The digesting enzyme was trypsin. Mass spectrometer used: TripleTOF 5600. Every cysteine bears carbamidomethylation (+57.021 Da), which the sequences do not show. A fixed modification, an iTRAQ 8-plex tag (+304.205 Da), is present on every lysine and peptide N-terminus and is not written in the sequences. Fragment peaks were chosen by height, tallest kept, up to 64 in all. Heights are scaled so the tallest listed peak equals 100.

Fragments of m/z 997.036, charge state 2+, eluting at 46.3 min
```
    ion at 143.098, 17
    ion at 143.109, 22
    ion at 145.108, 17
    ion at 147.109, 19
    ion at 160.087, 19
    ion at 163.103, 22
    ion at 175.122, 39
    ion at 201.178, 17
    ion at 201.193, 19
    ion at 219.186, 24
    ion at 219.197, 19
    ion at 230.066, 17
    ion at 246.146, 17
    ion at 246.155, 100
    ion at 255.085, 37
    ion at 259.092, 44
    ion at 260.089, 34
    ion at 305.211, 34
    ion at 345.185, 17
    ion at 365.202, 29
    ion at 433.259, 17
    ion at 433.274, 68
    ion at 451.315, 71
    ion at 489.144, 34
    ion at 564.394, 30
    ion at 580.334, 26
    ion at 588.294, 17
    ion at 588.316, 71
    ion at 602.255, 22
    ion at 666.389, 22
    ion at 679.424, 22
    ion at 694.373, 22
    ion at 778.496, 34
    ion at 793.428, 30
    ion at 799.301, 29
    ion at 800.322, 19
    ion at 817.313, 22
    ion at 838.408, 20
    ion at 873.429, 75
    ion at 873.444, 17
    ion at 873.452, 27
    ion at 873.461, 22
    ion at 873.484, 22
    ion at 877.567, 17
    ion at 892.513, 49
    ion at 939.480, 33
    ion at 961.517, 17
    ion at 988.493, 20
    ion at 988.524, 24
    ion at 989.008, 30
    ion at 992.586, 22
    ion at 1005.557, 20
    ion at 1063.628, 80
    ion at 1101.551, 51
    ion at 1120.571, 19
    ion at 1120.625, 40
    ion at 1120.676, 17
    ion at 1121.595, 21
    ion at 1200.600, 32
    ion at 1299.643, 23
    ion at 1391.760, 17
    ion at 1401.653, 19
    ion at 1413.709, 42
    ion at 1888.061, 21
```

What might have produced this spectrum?
QFNVVLN[Deamidated]GLDNLDAR
Probability correct: 98%

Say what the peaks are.
m/z 246.16: y2
m/z 588.32: y5
m/z 433.27: b1
m/z 1101.55: y10
m/z 892.51: b5
m/z 1413.71: y13
m/z 1120.63: b7
m/z 175.12: y1
m/z 305.21: whole tag
m/z 1200.60: y11
m/z 580.33: b2
m/z 988.52: precursor-NH3++
m/z 694.37: b3
m/z 666.39: a3
m/z 873.44: y8

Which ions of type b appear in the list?
b1, b2, b3, b5 and b7.

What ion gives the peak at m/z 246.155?
m/z: 246.155 | Ion: y2 | Description: the last 2 residues (AR), charge 1+